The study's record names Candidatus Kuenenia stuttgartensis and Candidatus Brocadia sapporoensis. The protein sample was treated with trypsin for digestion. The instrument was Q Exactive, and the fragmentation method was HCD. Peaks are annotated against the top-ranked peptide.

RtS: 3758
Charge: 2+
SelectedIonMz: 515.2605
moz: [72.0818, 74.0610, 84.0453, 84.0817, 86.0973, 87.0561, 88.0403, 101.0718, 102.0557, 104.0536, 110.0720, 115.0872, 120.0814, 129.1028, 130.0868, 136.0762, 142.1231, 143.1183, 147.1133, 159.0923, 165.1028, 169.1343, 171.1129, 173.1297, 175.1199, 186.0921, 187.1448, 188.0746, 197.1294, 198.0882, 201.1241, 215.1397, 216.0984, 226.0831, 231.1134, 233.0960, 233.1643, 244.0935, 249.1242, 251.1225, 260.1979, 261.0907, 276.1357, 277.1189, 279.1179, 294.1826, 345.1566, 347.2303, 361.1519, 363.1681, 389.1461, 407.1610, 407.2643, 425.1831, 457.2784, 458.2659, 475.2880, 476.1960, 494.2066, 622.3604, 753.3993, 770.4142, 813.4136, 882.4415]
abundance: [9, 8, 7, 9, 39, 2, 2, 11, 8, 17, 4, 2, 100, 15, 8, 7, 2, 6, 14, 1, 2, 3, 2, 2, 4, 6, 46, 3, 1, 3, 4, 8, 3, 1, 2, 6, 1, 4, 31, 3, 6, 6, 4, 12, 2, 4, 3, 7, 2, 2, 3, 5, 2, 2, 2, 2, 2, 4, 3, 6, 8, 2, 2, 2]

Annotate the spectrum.
147.1133 y1 +K
260.1979 y2 +I
347.2303 y3 +S
475.2880 y4 +Q
622.3604 y5 +F
753.3993 y6 +M
882.4415 y7 +E
277.1189 b2 +FE
129.1028 y1-H2O
130.0868 y1-NH3
457.2784 y4-H2O
458.2659 y4-NH3
249.1242 a2
173.1297 internal SI-CO
198.0882 internal QS-H2O
201.1241 internal SI
216.0984 internal QS
233.0960 internal EM-CO
251.1225 internal MF-CO
261.0907 internal EM
276.1357 internal FQ
279.1179 internal MF
345.1566 internal FQS-H2O
363.1681 internal FQS
494.2066 internal MFQS
84.0453 E-H2O immonium
84.0817 K-NH3 immonium
86.0973 L/I immonium
101.0718 Q immonium
102.0557 E immonium
104.0536 M immonium
120.0814 F immonium

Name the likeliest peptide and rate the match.
#1 FEMFQSIK | 99%

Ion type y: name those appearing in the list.
y1, y2, y3, y4, y5, y6 and y7.

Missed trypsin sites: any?
Count: 0.

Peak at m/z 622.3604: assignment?
m/z 622.3604 is y5: the last 5 residues (FQSIK), charge 1+.